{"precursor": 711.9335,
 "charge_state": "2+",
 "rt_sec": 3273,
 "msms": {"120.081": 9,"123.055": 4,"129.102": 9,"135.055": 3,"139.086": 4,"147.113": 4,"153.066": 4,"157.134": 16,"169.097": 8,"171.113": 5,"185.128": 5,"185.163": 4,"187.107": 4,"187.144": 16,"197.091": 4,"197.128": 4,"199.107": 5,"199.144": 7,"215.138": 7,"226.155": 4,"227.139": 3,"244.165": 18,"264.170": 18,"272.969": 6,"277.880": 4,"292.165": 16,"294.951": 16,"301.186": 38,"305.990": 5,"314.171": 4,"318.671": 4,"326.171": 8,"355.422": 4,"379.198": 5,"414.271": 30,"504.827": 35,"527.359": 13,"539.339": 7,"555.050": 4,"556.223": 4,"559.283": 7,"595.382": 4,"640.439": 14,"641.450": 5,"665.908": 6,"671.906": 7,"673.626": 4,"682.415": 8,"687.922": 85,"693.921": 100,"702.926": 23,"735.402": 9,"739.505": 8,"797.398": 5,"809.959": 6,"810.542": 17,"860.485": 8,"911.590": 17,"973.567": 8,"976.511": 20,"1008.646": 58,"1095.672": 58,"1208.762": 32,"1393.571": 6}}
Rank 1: (ac)-ATLSPTAVLILGPK
Est. probability: 0.99
Also possible: nothing close
Modified residues: acetylation on the N-terminus | Chemical formula: C66H115N15O19 | Calculated mass: 1421.8494 Da | Bond coverage: 12 of 13 | Protein match: BPI fold-containing family B member 1 (BPIFB1, Q8TDL5) | Species: Homo sapiens
Annotation:
147.113 → y1
244.165 → y2
301.186 → y3
414.271 → y4
527.359 → y5
640.439 → y6
739.505 → y7
810.542 → y8
911.590 → y9
1008.646 → y10
504.827 → y10 2+
1095.672 → y11
1208.762 → y12
129.102 → y1-H2O
226.155 → y2-H2O
227.139 → y2-NH3
539.339 → y11-H2O 2+
197.091 → b2-H2O
187.107 → a2
702.926 → precursor-H2O 2+
171.113 → internal AV
187.144 → internal TL-CO
197.128 → internal TL-H2O
199.107 → internal PT
215.138 → internal TL
595.382 → internal PTAVLI

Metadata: Sample origin: Homo sapiens. Acquired with HCD fragmentation.